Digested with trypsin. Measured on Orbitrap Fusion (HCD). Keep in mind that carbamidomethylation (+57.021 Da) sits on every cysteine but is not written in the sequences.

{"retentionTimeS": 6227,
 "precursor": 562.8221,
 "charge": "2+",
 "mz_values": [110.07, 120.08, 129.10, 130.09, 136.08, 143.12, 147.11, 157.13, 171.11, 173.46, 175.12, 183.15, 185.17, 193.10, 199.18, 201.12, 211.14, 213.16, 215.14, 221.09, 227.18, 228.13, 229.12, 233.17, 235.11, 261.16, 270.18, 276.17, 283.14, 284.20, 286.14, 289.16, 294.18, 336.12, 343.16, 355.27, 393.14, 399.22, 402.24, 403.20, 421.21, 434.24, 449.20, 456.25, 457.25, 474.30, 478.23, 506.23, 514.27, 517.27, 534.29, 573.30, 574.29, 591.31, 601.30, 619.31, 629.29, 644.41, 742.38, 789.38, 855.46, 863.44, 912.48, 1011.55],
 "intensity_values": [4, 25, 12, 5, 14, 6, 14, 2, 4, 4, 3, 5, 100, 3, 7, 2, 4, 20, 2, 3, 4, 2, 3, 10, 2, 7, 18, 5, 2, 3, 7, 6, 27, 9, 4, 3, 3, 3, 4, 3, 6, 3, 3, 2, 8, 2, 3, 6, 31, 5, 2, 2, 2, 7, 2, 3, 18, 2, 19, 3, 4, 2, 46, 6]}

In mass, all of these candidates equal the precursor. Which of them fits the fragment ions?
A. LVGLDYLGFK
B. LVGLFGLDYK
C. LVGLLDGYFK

C = LVGLLDGYFK.

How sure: 0.99
Interpreted peaks: y1+ (147.11); y2+ (294.18); y3+ (457.25); y4+ (514.27); y5+ (629.29); y6+ (742.38); y7+ (855.46); y8+ (912.48); y9+ (1011.55); b2+ (213.16); b3+ (270.18); y1-H2O+ (129.10); y1-NH3+ (130.09); y2-H2O+ (276.17); a2+ (185.17); int(GL-CO) (143.12); int(GL) (171.11); int(GY-CO) (193.10); int(LL-CO) (199.18); int(LD-CO) (201.12); int(GY) (221.09); int(LL) (227.18); int(LD) (229.12); int(GLL) (284.20); int(LDG) (286.14); int(DGY) (336.12); int(GLLD) (399.22); int(LDGY) (449.20); immonium F (120.08); immonium Y (136.08)